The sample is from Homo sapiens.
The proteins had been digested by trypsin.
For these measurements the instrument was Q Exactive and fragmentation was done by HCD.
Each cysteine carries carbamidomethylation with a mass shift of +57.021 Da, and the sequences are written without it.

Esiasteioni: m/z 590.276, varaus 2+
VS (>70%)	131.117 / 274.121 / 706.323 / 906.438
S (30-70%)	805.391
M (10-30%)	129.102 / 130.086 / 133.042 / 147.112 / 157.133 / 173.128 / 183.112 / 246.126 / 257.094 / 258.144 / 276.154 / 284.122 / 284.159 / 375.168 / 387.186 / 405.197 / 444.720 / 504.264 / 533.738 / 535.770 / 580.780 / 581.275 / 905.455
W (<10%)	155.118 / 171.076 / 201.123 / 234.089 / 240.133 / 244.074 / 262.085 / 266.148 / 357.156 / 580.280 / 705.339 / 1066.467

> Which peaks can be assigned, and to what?
147.112 is y1 +K | 276.154 is y2 +E | 405.197 is y3 +E | 504.264 is y4 +V | 706.323 is y6 +N(deam)S | 805.391 is y7 +V | 906.438 is y8 +T | 1066.467 is y9 +C | 533.738 is y9++ | 274.121 is b2 +LC | 375.168 is b3 +T | 129.102 is y1-H2O | 130.086 is y1-NH3 | 258.144 is y2-H2O | 387.186 is y3-H2O | 444.720 is y8-H2O++ | 357.156 is b3-H2O | 246.126 is a2 | 581.275 is precursor-H2O++ | 173.128 is internal-TV-CO | 183.112 is internal-TV-H2O | 201.123 is internal-TV | 234.089 is internal-CT-CO | 244.074 is internal-CT-H2O | 262.085 is internal-CT | 133.042 is imm. C(cam)

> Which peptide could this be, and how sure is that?
LCTVN(deam)SVEEK
Conf.: 0.95

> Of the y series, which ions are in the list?
y1, y2, y3, y4, y6, y7, y8 and y9.

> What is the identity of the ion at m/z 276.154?
The ion y2 accounts for m/z 276.154: the last 2 residues (EK), charge 1+.

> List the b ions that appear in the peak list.
b2 and b3.